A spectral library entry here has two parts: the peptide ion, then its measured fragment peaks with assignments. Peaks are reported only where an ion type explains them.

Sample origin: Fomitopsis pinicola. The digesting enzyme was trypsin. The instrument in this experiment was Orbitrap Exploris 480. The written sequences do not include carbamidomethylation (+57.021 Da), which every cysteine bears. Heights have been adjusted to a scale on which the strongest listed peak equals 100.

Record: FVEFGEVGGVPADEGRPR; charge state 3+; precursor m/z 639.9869
120.081/87(F immonium) 187.072/15(internal GE)
201.123/13(internal VE-CO) 219.150/100(a2)
229.120/10(internal VE) 247.145/31(b2)
272.172/11(y2) 307.673/14(y5²⁺)
334.141/13(internal EFG) 376.187/21(b3)
449.233/23(y8²⁺) 555.787/44(y11²⁺)
605.319/36(y12²⁺) 614.336/20(y5)
669.843/12(y13²⁺) 698.351/47(y14²⁺)
771.886/48(y15²⁺) 827.408/17(y16-H2O²⁺)
836.406/43(y16²⁺) 836.905/48(y16²⁺ iso1)
880.425/15(y8-NH3) 885.958/11(y17²⁺)
897.458/18(y8) 1021.517/9(b10)
Posterior probability: 0.99

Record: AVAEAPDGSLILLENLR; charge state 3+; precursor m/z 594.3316
143.118/71(a2) 171.113/46(b2)
175.119/77(y1) 402.247/18(y3)
442.233/18(b5) 531.288/52(y4)
644.374/98(y5) 757.456/100(y6)
798.367/25(b9) 870.532/49(y7)
Posterior probability: 0.99

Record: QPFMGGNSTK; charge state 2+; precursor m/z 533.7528
120.081/100(F immonium) 129.102/48(y1-H2O)
130.086/16(y1-NH3) 147.113/34(y1)
208.108/32(b2-H2O) 209.092/26(b2-NH3)
248.160/11(y2) 335.190/11(y3)
449.229/15(y4) 506.255/12(y5)
524.748/34(precursor-H2O²⁺) 563.280/57(y6)
694.314/36(y7) 841.378/42(y8)
Posterior probability: 0.99